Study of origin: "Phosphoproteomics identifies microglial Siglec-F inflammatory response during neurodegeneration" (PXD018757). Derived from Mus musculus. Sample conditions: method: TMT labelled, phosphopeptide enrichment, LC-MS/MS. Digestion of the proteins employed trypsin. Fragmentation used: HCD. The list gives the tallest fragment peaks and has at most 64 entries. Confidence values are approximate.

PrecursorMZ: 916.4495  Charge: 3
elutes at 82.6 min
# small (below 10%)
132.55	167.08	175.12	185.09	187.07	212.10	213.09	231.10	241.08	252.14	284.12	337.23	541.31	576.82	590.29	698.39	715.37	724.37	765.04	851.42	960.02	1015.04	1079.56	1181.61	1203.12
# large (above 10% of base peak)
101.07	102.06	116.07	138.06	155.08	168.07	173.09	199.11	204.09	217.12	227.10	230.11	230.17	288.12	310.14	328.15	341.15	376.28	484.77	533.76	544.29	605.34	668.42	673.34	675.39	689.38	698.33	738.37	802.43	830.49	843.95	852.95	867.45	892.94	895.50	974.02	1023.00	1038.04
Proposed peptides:
1. [TMT6plex]-RRGS[Phospho]GQDLAGPAPETLEQTEGATP [near certain, 99%]
Modified residues: a TMT 6/10/11-plex tag on the N-terminus and phosphorylation on S4
Chemical formula: C108[13C]4H185N33[15N]O44P
Intensity explained: 66%
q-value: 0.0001
Species: Mus musculus
Neutral mass: 2746.327 Da
Stretches of unproven order: R1-D7, A9-A12, P13-E14, T15-E17, Q18-A22
Fragment annotation: 116.07 y1, 217.12 y2, 533.76 b7++, 590.29 b8++, 738.37 b12++, 851.42 b14++, 1023.00 b17++, 199.11 y2-H2O, 668.42 b4-H3PO4, 484.77 b7-H3PO4++, 541.31 b8-H3PO4++, 576.82 b9-H3PO4++, 605.34 b10-H3PO4++, 689.38 b12-H3PO4++, 802.43 b14-H3PO4++, 852.95 b15-H3PO4++, 892.94 b15-H2O++, 974.02 b17-H3PO4++, 1038.04 b18-H3PO4++, 1181.61 b21-H3PO4++, 155.08 int(GP), 173.09 int(AT), 187.07 int(EG), 212.10 int(QT-H2O), 213.09 int(ET-H2O), 227.10 int(PE), 230.11 int(QT), 231.10 int(ET), 288.12 int(TEG), 310.14 int(PET-H2O), 328.15 int(PET), 698.33 int(PETLEQ), 101.07 imm(Q), 102.06 imm(E), 230.17 intact tag